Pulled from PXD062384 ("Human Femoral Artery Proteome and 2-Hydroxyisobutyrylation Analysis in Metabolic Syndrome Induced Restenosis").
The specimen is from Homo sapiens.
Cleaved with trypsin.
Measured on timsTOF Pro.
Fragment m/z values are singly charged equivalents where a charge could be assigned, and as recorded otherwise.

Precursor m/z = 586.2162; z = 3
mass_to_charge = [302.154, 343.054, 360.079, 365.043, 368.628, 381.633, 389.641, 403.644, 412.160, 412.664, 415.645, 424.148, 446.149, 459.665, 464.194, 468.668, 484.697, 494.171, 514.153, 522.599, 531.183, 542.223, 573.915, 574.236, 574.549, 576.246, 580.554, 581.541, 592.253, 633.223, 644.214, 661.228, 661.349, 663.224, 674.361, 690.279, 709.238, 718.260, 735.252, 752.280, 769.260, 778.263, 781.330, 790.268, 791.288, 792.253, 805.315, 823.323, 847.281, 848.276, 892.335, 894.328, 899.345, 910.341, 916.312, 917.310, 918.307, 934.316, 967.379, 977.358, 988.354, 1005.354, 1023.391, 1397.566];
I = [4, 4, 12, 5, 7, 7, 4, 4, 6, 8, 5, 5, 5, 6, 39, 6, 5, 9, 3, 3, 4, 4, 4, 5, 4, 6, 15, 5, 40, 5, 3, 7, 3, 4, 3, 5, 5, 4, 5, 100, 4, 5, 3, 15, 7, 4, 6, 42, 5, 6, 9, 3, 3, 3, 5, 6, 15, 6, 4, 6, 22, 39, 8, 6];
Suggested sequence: C(+119.00)HPGFEGSAC(+57.02)QC(+57.02)ER (90%)
Chemical formula: C67H101N23O25S4; Calculated monoisotopic mass: 1755.6222 Da; Mass error: +2.6 ppm; Bonds covered: 9 of 13; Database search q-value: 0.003; Source protein: Integrin beta-2 (ITGB2, P05107); Neutral mass: 1755.627 Da
Fragment ions: 360.079 b2; 403.644 y6-NH3++; 412.160 y6++; 424.148 b7++; 464.194 y3; 494.171 b9-H2O++; 514.153 b4; 574.236 y4-H2O; 592.253 y4; 661.228 b5; 690.279 y12-H2O++; 735.252 y5-NH3; 752.280 y5; 790.268 b6; 805.315 y6-H2O; 823.323 y6; 847.281 b7; 892.335 y7-H2O; 910.341 y7; 916.312 b8-H2O; 917.310 b8-H2O isotope; 934.316 b8; 967.379 y8; 977.358 a9; 1005.354 b9; 1397.566 y12